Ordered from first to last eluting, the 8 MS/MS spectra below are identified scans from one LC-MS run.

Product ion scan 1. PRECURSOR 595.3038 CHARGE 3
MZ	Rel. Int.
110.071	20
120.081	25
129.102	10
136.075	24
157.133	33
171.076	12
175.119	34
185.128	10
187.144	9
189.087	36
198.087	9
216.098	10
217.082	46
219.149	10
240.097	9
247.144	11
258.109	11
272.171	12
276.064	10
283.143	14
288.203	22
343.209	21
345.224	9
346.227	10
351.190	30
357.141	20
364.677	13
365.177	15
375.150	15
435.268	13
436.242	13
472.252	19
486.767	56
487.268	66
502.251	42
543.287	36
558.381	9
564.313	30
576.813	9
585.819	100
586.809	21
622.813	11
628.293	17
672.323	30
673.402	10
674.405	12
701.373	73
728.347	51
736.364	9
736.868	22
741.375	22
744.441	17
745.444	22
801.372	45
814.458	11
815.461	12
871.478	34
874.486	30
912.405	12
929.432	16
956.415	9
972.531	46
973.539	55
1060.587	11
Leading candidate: AIEQADLLQEEAEAPR at M+1 (confidence 99%)
Explained intensity: 20%
Bonds covered: 11 of 15
Observed mass: 1782.890 Da (M+1 peak)
Identified fragments:
801.372: y7
543.287: y5
175.119: y1
157.133: a2
672.323: y6
741.375: b7
343.209: y3
472.252: y4
628.293: b6
929.432: y8
272.171: y2
912.405: y8-17
185.128: b2

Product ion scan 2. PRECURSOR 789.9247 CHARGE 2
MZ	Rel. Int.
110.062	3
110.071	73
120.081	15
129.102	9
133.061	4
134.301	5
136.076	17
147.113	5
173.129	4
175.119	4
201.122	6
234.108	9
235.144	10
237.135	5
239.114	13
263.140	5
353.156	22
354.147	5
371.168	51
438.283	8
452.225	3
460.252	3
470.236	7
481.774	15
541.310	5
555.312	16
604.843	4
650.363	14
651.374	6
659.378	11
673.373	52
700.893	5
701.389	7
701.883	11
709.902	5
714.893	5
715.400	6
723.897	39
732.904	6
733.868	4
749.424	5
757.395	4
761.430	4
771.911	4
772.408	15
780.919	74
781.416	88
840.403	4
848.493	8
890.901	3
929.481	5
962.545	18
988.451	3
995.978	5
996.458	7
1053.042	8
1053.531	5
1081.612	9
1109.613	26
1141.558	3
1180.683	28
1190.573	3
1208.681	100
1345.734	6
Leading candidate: APIRPDVVNFVHTN (confidence 99%)
Mass error: +2.2 ppm
Explained intensity: 79%
Bonds covered: 9 of 13
Observed mass: 1577.835 Da
Identified fragments:
1208.681: b11
781.416: prec-17(2+)
780.919: prec-18(2+)
110.071: imm H
673.373: b12(2+)
371.168: y3
723.897: b13(2+)
1180.683: a11
1109.613: b10
353.156: y3-18
962.545: b9
555.312: b10(2+)
120.081: imm F
481.774: b9(2+)
650.363: b6
239.114: int(HT)
234.108: y2
1081.612: a10
848.493: b8
438.283: b4
470.236: y4
715.400: b13-18(2+) iso1
1345.734: b12
749.424: b7
929.481: y8
714.893: b13-18(2+)
237.135: int(VH)
604.843: b11(2+)
133.061: y1
1141.558: y10
460.252: int(VVNF)
452.225: y4-18

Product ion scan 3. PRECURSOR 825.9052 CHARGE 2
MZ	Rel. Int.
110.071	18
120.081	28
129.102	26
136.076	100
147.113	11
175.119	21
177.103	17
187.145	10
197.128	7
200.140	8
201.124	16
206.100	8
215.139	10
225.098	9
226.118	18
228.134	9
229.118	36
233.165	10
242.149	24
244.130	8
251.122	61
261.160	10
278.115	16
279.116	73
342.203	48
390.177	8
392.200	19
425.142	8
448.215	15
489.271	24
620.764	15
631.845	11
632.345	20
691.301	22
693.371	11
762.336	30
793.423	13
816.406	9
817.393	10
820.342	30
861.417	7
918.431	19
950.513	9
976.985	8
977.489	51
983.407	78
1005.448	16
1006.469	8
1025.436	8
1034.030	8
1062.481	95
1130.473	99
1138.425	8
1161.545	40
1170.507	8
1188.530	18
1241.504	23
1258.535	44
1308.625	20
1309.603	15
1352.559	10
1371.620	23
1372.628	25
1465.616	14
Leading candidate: DLLFVGSGVSGGEEGAR at M+1 (confidence 90%)
Explained intensity: 29%
Bonds covered: 9 of 16
Observed mass: 1649.796 Da (M+1 peak)
Identified fragments:
1062.481: y12
342.203: b3
1161.545: y13
229.118: b2
762.336: y8
120.081: imm F
489.271: b4
175.119: y1
1308.625: y14
918.431: y10
226.118: int(VGS-18)
1005.448: y11
201.124: a2
816.406: prec-18(2+)
244.130: int(VGS)
861.417: y9

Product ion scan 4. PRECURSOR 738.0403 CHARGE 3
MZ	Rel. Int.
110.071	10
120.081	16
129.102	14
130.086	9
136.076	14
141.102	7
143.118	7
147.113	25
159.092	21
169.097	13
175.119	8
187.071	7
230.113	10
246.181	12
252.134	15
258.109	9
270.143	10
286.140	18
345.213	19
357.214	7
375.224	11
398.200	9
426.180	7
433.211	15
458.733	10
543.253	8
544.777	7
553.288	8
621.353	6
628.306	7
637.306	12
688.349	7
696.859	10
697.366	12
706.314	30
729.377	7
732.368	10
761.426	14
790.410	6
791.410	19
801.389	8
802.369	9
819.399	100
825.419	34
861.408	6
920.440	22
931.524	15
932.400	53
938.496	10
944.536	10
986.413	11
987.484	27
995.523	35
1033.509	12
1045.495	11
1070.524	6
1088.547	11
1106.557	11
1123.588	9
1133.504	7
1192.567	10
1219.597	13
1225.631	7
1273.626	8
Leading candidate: QREEYLPATQGLGM(ox)FVEVK at M+1 (confidence 99%)
Explained intensity: 64%
Bonds covered: 13 of 18
Observed mass: 2211.099 Da (M+1 peak)
Identified fragments:
819.399: b6
995.523: y9
825.419: y7
706.314: b5
987.484: b8
147.113: y1
120.081: imm F
252.134: int(PAT-18)
931.524: y9-64
136.076: imm Y
129.102: y1-18
169.097: int(PA)
697.366: y13(2+) iso1
246.181: y2
1033.509: y18-17(2+)
637.306: b11(2+)
1106.557: y10-17
1088.547: b9
375.224: y3
696.859: y13(2+)
270.143: int(PAT)
938.496: y8
458.733: b7(2+)
230.113: int(TQ)
802.369: b6-17
1123.588: y10
398.200: int(PATQ)
130.086: y1-17
1273.626: b11
553.288: y10-18(2+)
543.253: b4
801.389: b6-18
357.214: y3-18
628.306: b11-18(2+)
544.777: b9(2+)
688.349: y13-17(2+)
141.102: int(PA-28)
1070.524: b9-18
621.353: y5

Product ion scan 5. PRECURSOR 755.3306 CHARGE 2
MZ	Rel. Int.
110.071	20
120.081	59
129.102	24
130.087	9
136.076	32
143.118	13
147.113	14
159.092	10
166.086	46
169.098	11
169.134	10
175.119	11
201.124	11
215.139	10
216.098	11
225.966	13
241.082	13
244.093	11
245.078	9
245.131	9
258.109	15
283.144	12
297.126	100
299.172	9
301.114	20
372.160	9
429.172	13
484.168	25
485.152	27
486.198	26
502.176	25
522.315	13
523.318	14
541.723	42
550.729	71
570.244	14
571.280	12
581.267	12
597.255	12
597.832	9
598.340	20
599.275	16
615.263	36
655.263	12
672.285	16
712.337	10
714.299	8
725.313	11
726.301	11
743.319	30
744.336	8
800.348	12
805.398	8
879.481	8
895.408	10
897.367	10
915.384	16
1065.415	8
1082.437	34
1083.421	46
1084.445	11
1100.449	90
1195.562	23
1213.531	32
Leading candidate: QEEDIGAGDQGLMF (confidence 99%)
Mass error: +0.9 ppm
Explained intensity: 58%
Bonds covered: 10 of 13
Observed mass: 1508.647 Da
Identified fragments:
297.126: y2
1100.449: b11
120.081: imm F
166.086: y1
1083.421: b11-17
615.263: b5
1082.437: b11-18
1213.531: b12
743.319: b7
485.152: b4-17
502.176: b4
484.168: b4-18
301.114: int(GDQ)
672.285: b6
915.384: b9
258.109: b2
241.082: b2-17
655.263: b6-17
597.255: b5-18
800.348: b8
725.313: b7-18
244.093: int(DQ)
726.301: b7-17
216.098: int(DQ-28)
897.367: b9-18
895.408: y9
299.172: int(QGL)
245.078: int(ED)
245.131: int(LM)

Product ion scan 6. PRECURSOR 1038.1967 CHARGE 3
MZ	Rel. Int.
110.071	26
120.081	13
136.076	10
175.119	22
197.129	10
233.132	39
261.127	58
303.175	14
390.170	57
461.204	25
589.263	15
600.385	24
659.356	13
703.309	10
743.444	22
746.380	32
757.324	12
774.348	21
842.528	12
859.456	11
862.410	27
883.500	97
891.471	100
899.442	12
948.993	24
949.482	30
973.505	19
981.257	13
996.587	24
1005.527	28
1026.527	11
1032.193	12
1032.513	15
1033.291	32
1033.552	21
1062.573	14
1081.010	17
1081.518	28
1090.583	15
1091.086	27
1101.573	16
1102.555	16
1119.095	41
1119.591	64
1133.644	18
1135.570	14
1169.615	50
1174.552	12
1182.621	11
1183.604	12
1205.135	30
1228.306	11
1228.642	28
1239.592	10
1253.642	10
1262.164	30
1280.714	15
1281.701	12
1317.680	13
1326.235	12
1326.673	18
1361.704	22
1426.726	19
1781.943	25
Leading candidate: M(ox)LEAQNATGGIIDPEFQFHLPADIAIQR at M+1 (confidence 99%)
Explained intensity: 65%
Bonds covered: 18 of 27
Observed mass: 3111.568 Da (M+1 peak)
Identified fragments:
891.471: y15(2+)
883.500: y8
1119.591: y20(2+) iso1
261.127: b2
390.170: b3
1169.615: y21(2+)
1119.095: y20(2+)
233.132: a2
1262.164: y23(2+)
1205.135: y22(2+)
1005.527: y17(2+)
1091.086: y19(2+) iso1
110.071: imm H
1781.943: y15
461.204: b4
600.385: y5
948.993: y16(2+)
996.587: y9
175.119: y1
1361.704: y25(2+)
774.348: b7
1133.644: y10
1280.714: y11
1090.583: y19(2+)
589.263: b5
303.175: y2
120.081: imm F
1317.680: y24-17(2+)
1032.193: prec-17(3+)
757.324: b7-17
703.309: b6
197.129: b2-64
1253.642: y23-17(2+)

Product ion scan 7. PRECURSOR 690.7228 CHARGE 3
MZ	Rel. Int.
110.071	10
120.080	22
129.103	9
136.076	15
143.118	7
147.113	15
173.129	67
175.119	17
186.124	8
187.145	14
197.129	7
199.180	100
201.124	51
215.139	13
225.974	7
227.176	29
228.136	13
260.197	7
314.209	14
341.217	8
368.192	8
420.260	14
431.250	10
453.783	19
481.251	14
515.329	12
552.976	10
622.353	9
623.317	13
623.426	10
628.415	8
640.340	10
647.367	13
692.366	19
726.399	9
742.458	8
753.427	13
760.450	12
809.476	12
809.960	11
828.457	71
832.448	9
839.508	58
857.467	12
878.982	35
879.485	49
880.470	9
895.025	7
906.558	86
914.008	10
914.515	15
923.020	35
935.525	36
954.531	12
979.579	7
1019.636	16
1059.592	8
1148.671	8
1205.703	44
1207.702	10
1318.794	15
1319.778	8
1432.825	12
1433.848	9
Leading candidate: SLLTPLNLEIDPNIQIVR and a sodium ion in place of a proton (+21.982 Da), position not fixed by the fragments (confidence 90%)
Observed mass: 2069.147 Da
Identified fragments:
828.457: y14(2+)
173.129: a2
839.508: y7
201.124: b2
879.485: y15(2+) iso1
935.525: y16(2+)
878.982: y15(2+)
175.119: y1
420.260: y7(2+)
314.209: b3
515.329: y4
954.531: y8
742.458: y6
628.415: y5
341.217: int(LNL)

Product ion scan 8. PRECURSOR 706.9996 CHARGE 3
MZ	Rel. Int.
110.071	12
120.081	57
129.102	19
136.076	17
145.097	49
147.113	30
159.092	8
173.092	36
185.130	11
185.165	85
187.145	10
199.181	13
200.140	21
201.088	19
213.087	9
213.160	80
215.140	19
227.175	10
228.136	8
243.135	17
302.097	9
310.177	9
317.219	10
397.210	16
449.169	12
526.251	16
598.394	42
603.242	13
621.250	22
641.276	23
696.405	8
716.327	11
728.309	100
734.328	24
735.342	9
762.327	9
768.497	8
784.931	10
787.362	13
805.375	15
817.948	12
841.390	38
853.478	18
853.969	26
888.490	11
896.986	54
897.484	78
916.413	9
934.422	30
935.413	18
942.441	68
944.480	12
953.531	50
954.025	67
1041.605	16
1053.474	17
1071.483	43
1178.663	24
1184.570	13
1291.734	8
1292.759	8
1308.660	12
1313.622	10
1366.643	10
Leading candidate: TAFDDAIAELETLSDESYK at M+1 (confidence 99%)
Explained intensity: 52%
Bonds covered: 14 of 18
Observed mass: 2117.977 Da (M+1 peak)
Identified fragments:
728.309: y6
942.441: y8
120.081: imm F
145.097: a2
1071.483: y9
841.390: y7
173.092: b2
934.422: b9
147.113: y1
734.328: b7
641.276: y5
621.250: b6
215.140: int(TL)
201.088: int(AE)
129.102: y1-18
243.135: int(EL)
1053.474: y9-18
136.076: imm Y
397.210: y3
526.251: y4
805.375: b8
787.362: b8-18
603.242: b6-18
1184.570: y10
449.169: int(AFDD)
716.327: b7-18
185.130: int(AI)
1366.643: y12-18
187.145: int(TL-28)
1313.622: y11
302.097: int(DDA)
916.413: b9-18
310.177: y2

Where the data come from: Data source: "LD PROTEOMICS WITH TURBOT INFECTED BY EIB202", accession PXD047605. The sample originates from Scophthalmus maximus. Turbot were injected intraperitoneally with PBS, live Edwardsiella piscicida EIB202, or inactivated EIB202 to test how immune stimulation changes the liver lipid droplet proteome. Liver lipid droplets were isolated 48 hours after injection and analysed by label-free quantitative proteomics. Sample details: material: liver lipid droplets; time: 48 hours post-injection; treatment: PBS injection (control). Enzyme used for proteolysis: trypsin. Run on Q Exactive HF, fragmented with HCD.